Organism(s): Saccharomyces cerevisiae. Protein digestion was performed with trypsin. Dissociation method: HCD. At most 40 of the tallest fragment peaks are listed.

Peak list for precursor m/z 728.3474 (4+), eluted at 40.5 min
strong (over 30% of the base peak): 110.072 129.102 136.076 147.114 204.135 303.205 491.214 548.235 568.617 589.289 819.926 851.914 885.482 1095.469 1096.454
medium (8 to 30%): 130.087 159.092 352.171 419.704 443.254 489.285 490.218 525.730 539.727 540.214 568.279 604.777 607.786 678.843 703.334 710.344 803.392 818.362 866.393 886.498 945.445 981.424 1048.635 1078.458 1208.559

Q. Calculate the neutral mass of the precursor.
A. With 1.00728 as the proton mass, (m/z − 1.00728) × 4 = 2909.360 Da.

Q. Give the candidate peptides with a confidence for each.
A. TGHGHVNYN(+0.98)NIPSVM(+15.99)YSHPEVAWVGK (95%)

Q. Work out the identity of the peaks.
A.
* 110.07 = imm(H)
* 129.10 = y1-H2O
* 130.09 = y1-NH3
* 136.08 = imm(Y)
* 147.11 = y1
* 159.09 = imm(W)
* 204.14 = y2
* 303.21 = y3
* 352.17 = b7 2+
* 443.25 = y8 2+
* 489.29 = y4
* 490.22 = b5
* 491.21 = b9 2+
* 539.73 = b10-NH3 2+
* 548.24 = b10 2+
* 568.28 = y15 3+
* 568.62 = y15 3+ M+1
* 589.29 = b6
* 604.78 = b11 2+
* 703.33 = b7
* 710.34 = y12 2+
* 803.39 = y14 2+
* 819.93 = y15-CH4SO 2+
* 851.91 = y15 2+
* 866.39 = b8
* 885.48 = y8
* 981.42 = b9
* 1078.46 = b10-NH3
* 1095.47 = b10
* 1208.56 = b11